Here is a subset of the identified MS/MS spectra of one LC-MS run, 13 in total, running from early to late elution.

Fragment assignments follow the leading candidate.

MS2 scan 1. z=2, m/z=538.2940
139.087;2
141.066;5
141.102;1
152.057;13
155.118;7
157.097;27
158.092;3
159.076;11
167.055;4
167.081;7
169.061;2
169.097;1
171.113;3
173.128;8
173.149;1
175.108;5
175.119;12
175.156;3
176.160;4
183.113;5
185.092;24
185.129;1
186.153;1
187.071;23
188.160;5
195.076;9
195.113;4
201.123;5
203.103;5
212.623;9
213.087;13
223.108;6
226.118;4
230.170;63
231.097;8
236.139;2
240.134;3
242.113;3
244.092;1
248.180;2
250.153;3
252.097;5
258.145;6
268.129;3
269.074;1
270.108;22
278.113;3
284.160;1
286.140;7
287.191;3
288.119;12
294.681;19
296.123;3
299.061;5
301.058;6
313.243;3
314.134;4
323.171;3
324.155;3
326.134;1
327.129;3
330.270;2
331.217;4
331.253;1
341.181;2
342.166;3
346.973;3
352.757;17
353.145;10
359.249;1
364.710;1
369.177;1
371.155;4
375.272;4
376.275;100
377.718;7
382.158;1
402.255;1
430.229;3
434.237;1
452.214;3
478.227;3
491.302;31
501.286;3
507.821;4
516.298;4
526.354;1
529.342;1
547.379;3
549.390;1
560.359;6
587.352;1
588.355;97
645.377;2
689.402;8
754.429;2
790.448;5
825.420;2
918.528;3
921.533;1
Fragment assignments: 139.087 = b2-H2O, 157.097 = b2, 230.170 = intact tag, 258.145 = a3, 268.129 = b3-H2O, 270.108 = internal GET-H2O, 286.140 = b3, 288.119 = internal GET, 296.123 = internal TPD-H2O, 314.134 = internal TPD, 359.249 = y1-NH3, 369.177 = b4-H2O, 376.275 = y1, 491.302 = y2, 588.355 = y3, 689.402 = y4, 790.448 = y5
Suggested sequence: VGETTPDK(tmt) (0.99)
Bond coverage: 6 of 7 | Protein match: NADH dehydrogenase [ubiquinone] flavoprotein 2, mitochondrial (Ndufv2, Q9D6J6)

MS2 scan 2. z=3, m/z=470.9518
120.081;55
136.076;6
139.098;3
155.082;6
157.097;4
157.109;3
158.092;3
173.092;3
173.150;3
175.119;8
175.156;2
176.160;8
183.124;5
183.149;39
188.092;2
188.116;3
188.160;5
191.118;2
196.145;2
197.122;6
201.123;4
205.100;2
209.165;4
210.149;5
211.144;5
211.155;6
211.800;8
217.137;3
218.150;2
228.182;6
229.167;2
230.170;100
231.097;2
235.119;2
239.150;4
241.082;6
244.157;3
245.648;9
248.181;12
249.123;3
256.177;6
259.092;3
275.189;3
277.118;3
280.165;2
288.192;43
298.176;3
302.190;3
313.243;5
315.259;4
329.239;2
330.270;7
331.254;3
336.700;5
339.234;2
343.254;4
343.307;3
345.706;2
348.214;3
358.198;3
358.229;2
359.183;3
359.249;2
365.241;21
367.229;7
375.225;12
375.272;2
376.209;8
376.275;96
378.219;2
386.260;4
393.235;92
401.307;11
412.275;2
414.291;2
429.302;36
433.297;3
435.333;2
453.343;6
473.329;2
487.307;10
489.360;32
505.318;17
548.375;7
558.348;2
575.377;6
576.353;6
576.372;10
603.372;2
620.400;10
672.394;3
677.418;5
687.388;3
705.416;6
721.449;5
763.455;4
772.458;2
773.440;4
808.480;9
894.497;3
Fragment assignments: 120.081 = b2-NH3(2+), 183.149 = internal PI-CO, 188.116 = b3-H2O(2+), 197.122 = b3(2+), 201.123 = internal IS, 211.144 = internal PI, 228.182 = a2, 230.170 = intact tag, 235.119 = internal HP, 239.150 = b2-NH3, 245.648 = b4(2+), 256.177 = b2, 280.165 = internal PIS-H2O, 298.176 = internal PIS, 302.190 = b5(2+), 336.700 = b6-H2O(2+), 345.706 = b6(2+), 359.249 = y1-NH3, 365.241 = a3, 375.225 = b3-H2O, 376.209 = b3-NH3, 376.275 = y1, 393.235 = b3, 489.360 = y2, 575.377 = a5, 603.372 = b5, 620.400 = y3, 672.394 = b6-H2O, 721.449 = y4, 773.440 = b7-H2O, 808.480 = y5
Suggested sequence: RVHPISTMIK(tmt) (0.99)
Bond coverage: 8 of 9 | Protein match: L-lactate dehydrogenase A chain (Ldha, P06151)

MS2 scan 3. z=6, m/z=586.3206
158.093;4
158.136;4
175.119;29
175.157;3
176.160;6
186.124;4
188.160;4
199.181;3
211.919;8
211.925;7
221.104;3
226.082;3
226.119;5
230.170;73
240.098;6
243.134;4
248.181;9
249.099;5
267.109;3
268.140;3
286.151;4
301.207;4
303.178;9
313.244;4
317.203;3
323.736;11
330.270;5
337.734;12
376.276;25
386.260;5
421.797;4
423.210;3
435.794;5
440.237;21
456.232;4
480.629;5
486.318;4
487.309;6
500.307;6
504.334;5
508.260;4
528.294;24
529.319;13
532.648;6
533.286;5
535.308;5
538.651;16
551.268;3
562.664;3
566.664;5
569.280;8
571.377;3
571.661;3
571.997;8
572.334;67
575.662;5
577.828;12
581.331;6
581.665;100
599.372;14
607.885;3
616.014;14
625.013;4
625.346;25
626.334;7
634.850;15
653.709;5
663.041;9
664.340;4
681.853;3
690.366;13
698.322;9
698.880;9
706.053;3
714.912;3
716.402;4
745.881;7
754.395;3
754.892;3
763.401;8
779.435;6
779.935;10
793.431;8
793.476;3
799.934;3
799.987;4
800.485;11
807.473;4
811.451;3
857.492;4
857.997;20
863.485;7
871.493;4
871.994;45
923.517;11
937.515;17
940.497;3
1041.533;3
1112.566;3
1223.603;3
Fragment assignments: 158.093 = y1-NH3, 175.119 = y1, 226.119 = internal PQ, 230.170 = intact tag, 243.134 = internal LE, 249.099 = internal EH-H2O, 267.109 = internal EH, 286.151 = y2-NH3, 303.178 = y2, 317.203 = b1, 337.734 = b2(2+), 386.260 = b3(2+), 423.210 = y3-NH3, 435.794 = b4(2+), 440.237 = y3, 480.629 = b9(3+), 486.318 = b5(2+), 487.309 = internal K(tmt)E, 528.294 = y6(2+), 538.651 = b11(3+), 551.268 = y4-H2O, 569.280 = y4, 571.377 = internal NVK(tmt), 577.828 = y7(2+), 581.665 = b12(3+), 599.372 = b7-NH3(2+), 607.885 = b7(2+), 625.346 = b13(3+), 626.334 = y8-NH3(2+), 634.850 = y8(2+), 663.041 = b14(3+), 690.366 = y9-NH3(2+), 698.322 = y5, 698.880 = y9(2+), 706.053 = b15(3+), 754.395 = y10-H2O(2+), 754.892 = y10-NH3(2+), 763.401 = y10(2+), 807.473 = b11(2+), 863.485 = b12-NH3(2+), 871.994 = b12(2+), 937.515 = b13(2+)
Suggested sequence: (tmt)-SK(tmt)PVTSRPQSSEMLEQNVK(tmt)EEHQR isolated at M+1 (0.99)
Bond coverage: 20 of 23 | Protein match: NADH dehydrogenase (Ubiquinone) flavoprotein 3 (Ndufv3, Q91WP8)

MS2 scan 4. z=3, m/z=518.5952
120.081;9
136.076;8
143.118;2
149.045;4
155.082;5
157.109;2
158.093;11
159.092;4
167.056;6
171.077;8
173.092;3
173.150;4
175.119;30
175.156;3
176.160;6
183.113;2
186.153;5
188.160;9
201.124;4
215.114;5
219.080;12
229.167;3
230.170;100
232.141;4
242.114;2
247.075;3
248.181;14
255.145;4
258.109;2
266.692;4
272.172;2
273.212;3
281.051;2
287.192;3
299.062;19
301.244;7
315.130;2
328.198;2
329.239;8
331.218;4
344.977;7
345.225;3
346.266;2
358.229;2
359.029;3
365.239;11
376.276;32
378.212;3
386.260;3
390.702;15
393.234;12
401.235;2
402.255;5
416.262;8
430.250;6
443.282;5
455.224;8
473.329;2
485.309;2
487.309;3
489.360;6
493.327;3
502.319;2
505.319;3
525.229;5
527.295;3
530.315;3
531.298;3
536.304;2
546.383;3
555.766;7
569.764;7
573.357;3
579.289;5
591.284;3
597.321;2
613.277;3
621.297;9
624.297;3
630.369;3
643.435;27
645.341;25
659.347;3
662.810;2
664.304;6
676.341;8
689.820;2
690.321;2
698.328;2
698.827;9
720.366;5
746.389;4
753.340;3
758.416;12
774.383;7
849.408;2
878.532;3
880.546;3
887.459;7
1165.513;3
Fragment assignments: 157.109 = y1-H2O, 158.093 = y1-NH3, 175.119 = y1, 215.114 = y2-NH3, 230.170 = intact tag, 232.141 = y2, 301.244 = a1, 328.198 = y3-NH3, 329.239 = b1, 345.225 = y3, 390.702 = y8(2+), 416.262 = y4, 443.282 = b2, 455.224 = y9(2+), 502.319 = a3, 530.315 = b3, 613.277 = y12(2+), 645.341 = b4, 664.304 = y7-NH3, 746.389 = a5, 774.383 = b5
Suggested sequence: (tmt)-VNSDEVGGEALGR with a sodium ion in place of a proton (+21.982 Da) (unlocalised) (0.90)

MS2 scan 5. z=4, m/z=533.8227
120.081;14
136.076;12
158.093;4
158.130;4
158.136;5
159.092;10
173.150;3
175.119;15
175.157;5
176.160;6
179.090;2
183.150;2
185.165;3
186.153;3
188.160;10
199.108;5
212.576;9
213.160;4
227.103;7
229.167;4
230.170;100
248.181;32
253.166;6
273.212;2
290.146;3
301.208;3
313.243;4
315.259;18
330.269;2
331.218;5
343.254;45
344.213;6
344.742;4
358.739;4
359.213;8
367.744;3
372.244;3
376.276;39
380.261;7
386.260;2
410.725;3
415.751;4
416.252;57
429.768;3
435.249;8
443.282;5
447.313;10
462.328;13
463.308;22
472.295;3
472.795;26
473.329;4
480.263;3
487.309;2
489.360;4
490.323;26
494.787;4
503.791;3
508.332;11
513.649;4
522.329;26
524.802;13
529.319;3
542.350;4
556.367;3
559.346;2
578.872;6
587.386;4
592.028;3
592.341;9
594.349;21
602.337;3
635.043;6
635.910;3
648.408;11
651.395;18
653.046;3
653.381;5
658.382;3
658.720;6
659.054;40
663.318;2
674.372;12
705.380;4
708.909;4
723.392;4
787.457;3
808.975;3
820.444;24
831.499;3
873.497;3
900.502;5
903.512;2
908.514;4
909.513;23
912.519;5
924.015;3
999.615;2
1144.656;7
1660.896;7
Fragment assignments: 230.170 = intact tag, 331.218 = a1, 358.739 = b2(2+), 359.213 = b1, 376.276 = y1, 410.725 = y5(2+), 416.252 = b3(2+), 463.308 = y2, 472.795 = b4(2+), 480.263 = y6-NH3(2+), 513.649 = b9(3+), 522.329 = b5(2+), 529.319 = prec-H2O(4+), 578.872 = b6(2+), 592.028 = y11(3+), 594.349 = y3, 648.408 = b7-NH3(2+), 651.395 = y9(2+), 705.380 = y4-H2O, 708.909 = y10(2+), 723.392 = y4, 820.444 = y5, 831.499 = b3
Suggested sequence: (tmt)-EK(tmt)DIVLRPEMSK(tmt) (0.99)
Bond coverage: 11 of 11 | Protein match: Bifunctional epoxide hydrolase 2 (Ephx2, P34914)

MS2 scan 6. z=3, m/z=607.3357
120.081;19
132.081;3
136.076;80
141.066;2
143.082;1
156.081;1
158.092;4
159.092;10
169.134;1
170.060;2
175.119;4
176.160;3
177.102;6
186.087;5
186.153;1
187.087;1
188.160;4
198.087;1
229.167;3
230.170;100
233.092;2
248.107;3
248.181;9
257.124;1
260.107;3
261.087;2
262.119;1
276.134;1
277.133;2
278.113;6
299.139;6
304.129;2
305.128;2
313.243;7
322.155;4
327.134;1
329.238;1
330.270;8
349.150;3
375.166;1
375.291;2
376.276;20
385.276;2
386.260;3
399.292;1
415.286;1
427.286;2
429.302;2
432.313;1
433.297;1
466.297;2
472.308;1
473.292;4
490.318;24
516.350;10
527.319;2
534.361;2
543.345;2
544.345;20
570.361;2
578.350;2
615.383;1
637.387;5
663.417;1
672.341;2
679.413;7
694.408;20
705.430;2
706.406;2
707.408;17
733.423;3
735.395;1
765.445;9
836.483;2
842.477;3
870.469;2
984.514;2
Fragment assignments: 120.081 = imm F, 136.076 = imm Y, 143.082 = internal AA, 158.092 = internal NA-CO, 159.092 = imm W, 186.087 = internal NA, 230.170 = intact tag, 257.124 = internal NAA, 262.119 = internal FN, 276.134 = internal AGF, 278.113 = internal YN, 299.139 = internal YY-CO, 327.134 = internal YY, 330.270 = a1, 349.150 = internal YNA, 376.276 = y1, 472.308 = y2-H2O, 473.292 = y2-NH3, 490.318 = y2, 516.350 = a2, 527.319 = b2-NH3, 544.345 = b2, 637.387 = y3, 679.413 = a3, 694.408 = y4, 707.408 = b3, 765.445 = y5, 836.483 = y6, 842.477 = a4, 870.469 = b4, 984.514 = b5
Suggested sequence: K(tmt)WYYNAAGFNK(tmt) (0.90); or (tmt)-KWYYNAAGFNK(tmt) (0.10)
Bond coverage: 9 of 10 | Protein match: Cytochrome b-c1 complex subunit 7 (Uqcrb, Q9D855)

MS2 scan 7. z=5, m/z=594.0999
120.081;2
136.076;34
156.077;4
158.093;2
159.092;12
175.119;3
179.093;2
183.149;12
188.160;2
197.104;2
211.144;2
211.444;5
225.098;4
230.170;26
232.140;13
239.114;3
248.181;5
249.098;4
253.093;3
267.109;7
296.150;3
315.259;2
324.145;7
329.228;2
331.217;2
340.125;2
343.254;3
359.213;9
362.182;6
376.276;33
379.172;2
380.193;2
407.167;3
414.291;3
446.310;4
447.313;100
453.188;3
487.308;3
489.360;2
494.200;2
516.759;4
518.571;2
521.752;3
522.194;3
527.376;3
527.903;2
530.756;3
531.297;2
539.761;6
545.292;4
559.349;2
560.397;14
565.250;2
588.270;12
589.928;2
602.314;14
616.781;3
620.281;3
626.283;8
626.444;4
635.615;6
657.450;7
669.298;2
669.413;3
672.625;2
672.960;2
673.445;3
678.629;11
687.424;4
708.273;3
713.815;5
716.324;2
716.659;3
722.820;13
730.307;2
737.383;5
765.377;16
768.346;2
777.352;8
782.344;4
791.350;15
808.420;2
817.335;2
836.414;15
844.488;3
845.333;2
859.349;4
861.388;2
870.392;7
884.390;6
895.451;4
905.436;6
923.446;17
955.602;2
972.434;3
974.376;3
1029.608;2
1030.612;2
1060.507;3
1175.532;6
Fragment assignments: 136.076 = imm Y, 159.092 = imm W, 183.149 = internal PI-CO, 197.104 = internal SH-CO, 211.144 = internal PI, 225.098 = internal SH, 230.170 = intact tag, 239.114 = internal HE-CO, 249.098 = internal HE-H2O, 253.093 = internal HN(deam), 267.109 = internal HE, 296.150 = internal HW-CO, 324.145 = internal HW, 329.228 = y4(2+), 331.217 = a1, 340.125 = internal SHN(deam), 359.213 = b1, 362.182 = internal HEL-H2O, 376.276 = y1, 380.193 = internal HEL, 407.167 = internal HN(deam)GP, 447.313 = y2, 453.188 = internal WHE, 521.752 = b7-H2O(2+), 527.903 = b12(3+), 530.756 = b7(2+), 545.292 = b2, 560.397 = y3, 588.270 = b8(2+), 589.928 = b13(3+), 602.314 = b3, 616.781 = b9(2+), 635.615 = b14(3+), 657.450 = y4, 678.629 = b15(3+), 713.815 = b11-H2O(2+), 716.324 = b16(3+), 716.659 = b16(3+) 13C, 722.820 = b11(2+), 737.383 = a4, 765.377 = b4, 782.344 = b12-H2O(2+), 791.350 = b12(2+), 808.420 = a5, 836.414 = b5, 884.390 = b13(2+), 895.451 = a6, 905.436 = b6-H2O, 923.446 = b6, 1060.507 = b7, 1175.532 = b8
Suggested sequence: (tmt)-EWGYASHN(deam)GPDHWHELYPIAK(tmt) (0.99)
Bond coverage: 19 of 20 | Protein match: Carbonic anhydrase 3 (Ca3, P16015)

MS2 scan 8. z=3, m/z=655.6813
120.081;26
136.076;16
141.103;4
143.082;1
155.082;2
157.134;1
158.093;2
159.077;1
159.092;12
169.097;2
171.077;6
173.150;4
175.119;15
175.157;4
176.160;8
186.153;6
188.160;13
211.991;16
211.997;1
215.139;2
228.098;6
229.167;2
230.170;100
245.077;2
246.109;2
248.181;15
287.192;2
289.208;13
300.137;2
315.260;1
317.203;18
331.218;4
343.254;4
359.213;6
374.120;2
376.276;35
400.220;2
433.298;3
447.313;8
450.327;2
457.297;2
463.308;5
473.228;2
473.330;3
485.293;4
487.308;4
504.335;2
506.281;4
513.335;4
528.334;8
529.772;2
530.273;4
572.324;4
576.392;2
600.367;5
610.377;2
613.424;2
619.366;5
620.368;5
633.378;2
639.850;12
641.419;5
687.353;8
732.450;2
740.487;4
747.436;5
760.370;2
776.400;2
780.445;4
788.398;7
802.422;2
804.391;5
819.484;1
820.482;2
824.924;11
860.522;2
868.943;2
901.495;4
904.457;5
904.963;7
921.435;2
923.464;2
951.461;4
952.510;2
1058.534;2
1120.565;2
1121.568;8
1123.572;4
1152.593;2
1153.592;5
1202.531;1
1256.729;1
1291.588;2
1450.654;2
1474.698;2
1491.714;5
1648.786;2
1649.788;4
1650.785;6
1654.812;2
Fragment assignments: 120.081 = imm F, 136.076 = imm Y, 230.170 = intact tag, 289.208 = a1, 317.203 = b1, 376.276 = y1, 447.313 = y2, 457.297 = a3, 485.293 = b3, 572.324 = b4, 639.850 = y9(2+), 687.353 = b5, 776.400 = y12(2+), 788.398 = b6, 802.422 = y5, 824.924 = y13(2+), 901.495 = y6, 923.464 = a7, 951.461 = b7
Suggested sequence: (tmt)-SPASDTYIVFGEAK(tmt) plus a sodium ion in place of a proton (+21.982 Da), site not determined (0.90)
Protein match: Nascent polypeptide-associated complex subunit alpha (Naca, Q60817)

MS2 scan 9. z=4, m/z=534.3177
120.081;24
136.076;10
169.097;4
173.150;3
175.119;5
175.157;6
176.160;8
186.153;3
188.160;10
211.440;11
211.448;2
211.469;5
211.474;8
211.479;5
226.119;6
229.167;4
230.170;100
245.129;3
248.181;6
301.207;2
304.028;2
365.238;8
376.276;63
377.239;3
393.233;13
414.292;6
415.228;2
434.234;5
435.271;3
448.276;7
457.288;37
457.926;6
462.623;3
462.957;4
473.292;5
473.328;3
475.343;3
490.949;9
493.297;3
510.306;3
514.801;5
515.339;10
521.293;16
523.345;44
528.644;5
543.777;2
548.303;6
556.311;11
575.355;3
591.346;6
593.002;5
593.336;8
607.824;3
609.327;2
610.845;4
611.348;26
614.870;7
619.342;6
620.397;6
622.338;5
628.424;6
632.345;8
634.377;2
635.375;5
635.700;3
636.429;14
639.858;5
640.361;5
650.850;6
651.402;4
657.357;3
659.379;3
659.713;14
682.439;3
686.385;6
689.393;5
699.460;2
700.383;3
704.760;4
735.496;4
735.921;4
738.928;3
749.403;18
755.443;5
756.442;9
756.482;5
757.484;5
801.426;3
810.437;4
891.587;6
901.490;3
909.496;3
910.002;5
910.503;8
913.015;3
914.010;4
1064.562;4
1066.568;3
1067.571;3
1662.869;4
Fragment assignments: 120.081 = imm F, 136.076 = imm Y, 230.170 = intact tag, 365.238 = a1, 376.276 = y1, 393.233 = b1, 462.623 = y8(3+), 462.957 = y8(3+) 13C, 493.297 = a2, 514.801 = y7(2+), 521.293 = b2, 523.345 = y2, 622.338 = b6(2+), 634.377 = b3, 636.429 = y3, 650.850 = b7(2+), 700.383 = b8(2+), 735.496 = y4, 749.403 = b4, 891.587 = y6
Suggested sequence: (tmt)-YQLDK(tmt)DGVVLFK(tmt) plus a sodium ion in place of a proton (+21.982 Da), site not determined (0.90)
Protein match: Protein disulfide-isomerase (P4hb, P09103)

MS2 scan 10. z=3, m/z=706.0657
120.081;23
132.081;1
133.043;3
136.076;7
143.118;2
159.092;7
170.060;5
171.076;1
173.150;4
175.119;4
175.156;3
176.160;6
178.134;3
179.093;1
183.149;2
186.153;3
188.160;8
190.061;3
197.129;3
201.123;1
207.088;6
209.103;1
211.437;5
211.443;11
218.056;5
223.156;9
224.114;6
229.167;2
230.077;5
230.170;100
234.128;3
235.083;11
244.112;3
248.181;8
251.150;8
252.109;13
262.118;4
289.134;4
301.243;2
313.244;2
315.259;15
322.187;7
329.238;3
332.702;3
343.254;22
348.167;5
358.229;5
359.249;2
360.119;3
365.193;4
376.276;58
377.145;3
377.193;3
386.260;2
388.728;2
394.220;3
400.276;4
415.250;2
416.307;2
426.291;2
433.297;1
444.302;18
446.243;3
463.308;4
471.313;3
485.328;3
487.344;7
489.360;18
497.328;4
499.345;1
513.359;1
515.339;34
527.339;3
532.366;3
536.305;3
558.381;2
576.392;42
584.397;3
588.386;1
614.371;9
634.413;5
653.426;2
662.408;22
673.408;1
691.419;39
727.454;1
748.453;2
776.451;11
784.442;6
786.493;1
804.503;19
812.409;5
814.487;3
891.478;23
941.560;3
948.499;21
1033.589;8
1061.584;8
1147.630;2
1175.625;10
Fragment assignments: 120.081 = imm F, 201.123 = internal SL, 223.156 = internal HL-CO, 224.114 = internal NH-CO, 230.077 = internal ND, 230.170 = intact tag, 251.150 = internal HL, 252.109 = internal NH, 262.118 = internal FN, 315.259 = a1, 343.254 = b1, 359.249 = y1-NH3, 365.193 = internal LNH, 376.276 = y1, 377.145 = internal FND, 416.307 = a2, 426.291 = b2-H2O, 444.302 = b2, 487.344 = a3, 489.360 = y2, 497.328 = b3-H2O, 515.339 = b3, 558.381 = y3-H2O, 576.392 = y3, 634.413 = a4, 662.408 = b4, 673.408 = y4-H2O, 691.419 = y4, 748.453 = a5, 776.451 = b5, 786.493 = y5-H2O, 804.503 = y5, 891.478 = b6, 941.560 = y6, 948.499 = b7, 1033.589 = a8, 1061.584 = b8, 1147.630 = a9, 1175.625 = b9
Suggested sequence: (tmt)-ITAFNDGLNHLDSLK(tmt) (0.99)
Bond coverage: 14 of 14

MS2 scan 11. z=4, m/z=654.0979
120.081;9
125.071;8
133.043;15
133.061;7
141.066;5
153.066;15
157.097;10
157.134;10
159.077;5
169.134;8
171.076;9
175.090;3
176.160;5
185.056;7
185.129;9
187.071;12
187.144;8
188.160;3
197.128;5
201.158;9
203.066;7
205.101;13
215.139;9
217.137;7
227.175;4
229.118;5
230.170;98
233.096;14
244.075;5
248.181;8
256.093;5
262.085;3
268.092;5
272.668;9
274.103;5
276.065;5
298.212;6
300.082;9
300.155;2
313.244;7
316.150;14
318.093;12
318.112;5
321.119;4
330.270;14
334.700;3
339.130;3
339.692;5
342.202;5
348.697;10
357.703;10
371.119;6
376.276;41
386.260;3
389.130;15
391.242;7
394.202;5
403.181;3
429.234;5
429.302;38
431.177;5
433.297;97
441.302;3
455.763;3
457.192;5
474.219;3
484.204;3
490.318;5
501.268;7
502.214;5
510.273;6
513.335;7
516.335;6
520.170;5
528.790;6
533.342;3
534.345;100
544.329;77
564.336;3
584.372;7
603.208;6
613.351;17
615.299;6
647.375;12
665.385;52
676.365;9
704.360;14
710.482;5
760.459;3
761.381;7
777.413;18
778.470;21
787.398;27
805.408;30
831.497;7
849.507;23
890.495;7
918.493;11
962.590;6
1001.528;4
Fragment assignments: 133.043 = imm C(cam), 141.066 = internal TG-H2O, 157.134 = internal LA-CO, 159.077 = internal TG, 185.056 = internal DS-H2O, 185.129 = internal LA, 187.071 = internal AD, 187.144 = internal TI-CO, 197.128 = internal TI-H2O, 203.066 = internal DS, 205.101 = internal TM-CO, 215.139 = internal TI, 227.175 = internal LL, 229.118 = internal DL, 230.170 = intact tag, 233.096 = internal TM, 244.075 = internal C(cam)T-H2O, 256.093 = internal ADS-H2O, 262.085 = internal C(cam)T, 272.668 = b3(2+), 274.103 = internal ADS, 276.065 = internal DC(cam), 298.212 = internal LLA, 300.082 = internal DSD-H2O, 316.150 = internal SDL, 318.093 = internal DSD, 318.112 = internal MAD, 330.270 = a1, 342.202 = internal DLL, 376.276 = y1, 389.130 = internal ADSD, 394.202 = b5-H2O(2+), 429.234 = internal SDLL, 429.302 = b2, 431.177 = internal DSDL, 433.297 = y2, 501.268 = b7-H2O(2+), 510.273 = b7(2+), 516.335 = a3, 534.345 = y3, 544.329 = b3, 647.375 = y4-H2O, 665.385 = y4, 676.365 = a4, 704.360 = b4, 760.459 = y5-H2O, 777.413 = a5, 778.470 = y5, 787.398 = b5-H2O, 805.408 = b5, 831.497 = y6-H2O, 849.507 = y6, 890.495 = a6, 918.493 = b6, 962.590 = y7, 1001.528 = b7-H2O
Suggested sequence: K(tmt)ADC(cam)TITMADSDLLALMTGK(tmt) (0.98)
Bond coverage: 13 of 19 | Protein match: Sterol carrier protein 2 (Scp2, P32020)

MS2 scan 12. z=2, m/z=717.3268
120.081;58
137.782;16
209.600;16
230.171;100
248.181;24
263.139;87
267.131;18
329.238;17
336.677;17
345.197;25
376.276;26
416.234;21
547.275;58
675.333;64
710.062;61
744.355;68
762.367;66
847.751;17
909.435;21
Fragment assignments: 120.081 = imm F, 230.171 = intact tag, 263.139 = y2, 345.197 = b1, 416.234 = b2, 547.275 = b3, 675.333 = b4, 744.355 = b5-H2O, 762.367 = b5, 909.435 = b6
Suggested sequence: (tmt)-DAMQSFMMPF (0.99)
Bond coverage: 7 of 9 | Protein match: WW domain-binding protein 2 (Wbp2, P97765)

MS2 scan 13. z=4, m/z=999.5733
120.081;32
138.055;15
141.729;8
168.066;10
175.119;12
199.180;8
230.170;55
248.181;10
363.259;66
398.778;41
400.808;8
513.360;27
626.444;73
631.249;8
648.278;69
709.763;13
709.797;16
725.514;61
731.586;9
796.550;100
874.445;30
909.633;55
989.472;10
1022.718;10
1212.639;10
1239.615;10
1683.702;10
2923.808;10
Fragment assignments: 120.081 = imm F, 175.119 = y1, 230.170 = intact tag, 513.360 = b3, 626.444 = b4, 631.249 = y5-NH3, 648.278 = y5, 725.514 = b5, 796.550 = b6, 874.445 = y7, 909.633 = b7, 989.472 = y8, 1022.718 = b8, 1239.615 = y10
Suggested sequence: (tmt)-LAVLVALIILEQSPAFK(tmt)IDFDLHDLIPSC(cam)ER isolated at M+1 (0.90)
Bond coverage: 11 of 30 | Protein match: Peroxisomal coenzyme A diphosphatase NUDT7 (Nudt7, Q99P30)

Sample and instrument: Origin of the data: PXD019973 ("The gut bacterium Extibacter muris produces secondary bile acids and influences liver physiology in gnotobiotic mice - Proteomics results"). The biological source of the sample is Mus musculus. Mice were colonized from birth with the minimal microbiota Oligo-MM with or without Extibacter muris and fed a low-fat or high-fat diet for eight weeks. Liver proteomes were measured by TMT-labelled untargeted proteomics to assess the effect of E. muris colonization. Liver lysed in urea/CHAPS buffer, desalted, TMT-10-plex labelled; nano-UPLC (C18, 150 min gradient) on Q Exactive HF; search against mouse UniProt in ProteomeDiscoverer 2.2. The peptides come from proteins digested with trypsin. Spectra were acquired on Q Exactive HF.